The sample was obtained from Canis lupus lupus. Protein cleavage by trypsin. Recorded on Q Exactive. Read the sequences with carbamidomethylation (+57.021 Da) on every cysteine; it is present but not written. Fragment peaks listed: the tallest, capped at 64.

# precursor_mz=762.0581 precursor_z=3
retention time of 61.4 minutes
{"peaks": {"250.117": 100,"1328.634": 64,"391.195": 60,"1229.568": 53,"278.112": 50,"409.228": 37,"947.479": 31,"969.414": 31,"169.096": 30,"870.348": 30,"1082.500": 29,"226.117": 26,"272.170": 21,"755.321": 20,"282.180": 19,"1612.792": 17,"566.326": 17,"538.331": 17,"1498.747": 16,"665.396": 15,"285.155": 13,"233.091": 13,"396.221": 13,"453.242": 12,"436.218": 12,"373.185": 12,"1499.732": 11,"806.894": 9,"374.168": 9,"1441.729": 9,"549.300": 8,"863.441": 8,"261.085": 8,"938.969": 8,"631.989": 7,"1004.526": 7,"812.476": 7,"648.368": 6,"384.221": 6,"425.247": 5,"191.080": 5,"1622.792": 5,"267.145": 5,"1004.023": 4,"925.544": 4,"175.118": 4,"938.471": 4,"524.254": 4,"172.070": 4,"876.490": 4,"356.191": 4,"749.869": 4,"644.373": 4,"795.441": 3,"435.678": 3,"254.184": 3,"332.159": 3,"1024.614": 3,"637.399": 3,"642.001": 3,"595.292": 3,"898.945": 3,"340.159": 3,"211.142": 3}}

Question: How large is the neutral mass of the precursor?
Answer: 2283.152 Da, found by subtracting 1.00728 from the m/z and multiplying the difference by 3.

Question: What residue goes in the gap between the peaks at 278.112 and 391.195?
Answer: For a gap of 113.083, the match is leucine or isoleucine (L/I), with residue mass 113.084.

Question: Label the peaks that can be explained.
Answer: 175.118 y1 | 272.170 y2 | 409.228 y3 | 524.254 y4 | 595.292 y5 | 755.321 y6 | 870.348 y7 | 435.678 y7++ | 969.414 y8 | 1082.500 y9 | 1229.568 y10 | 1328.634 y11 | 1441.729 y12 | 1498.747 y13 | 749.869 y13++ | 1612.792 y14 | 806.894 y14++ | 863.441 y15++ | 947.479 y17++ | 631.989 y17+++ | 1004.023 y18++ | 278.112 b2 | 391.195 b3 | 938.471 y17-H2O++ | 938.969 y17-NH3++ | 261.085 b2-NH3 | 373.185 b3-H2O | 374.168 b3-NH3 | 250.117 a2 | 169.096 int. PA | 172.070 int. NG | 211.142 int. LP | 282.180 int. LPA | 285.155 int. ING | 356.191 int. AING | 384.221 int. NGIV | 396.221 int. PAIN | 453.242 int. PAING | 566.326 int. PAINGI | 1004.526 y18++ isotope

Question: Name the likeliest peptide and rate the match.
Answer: NYLPAINGIVFLVDCADHPR
Reliability: 0.99
Also possible: none found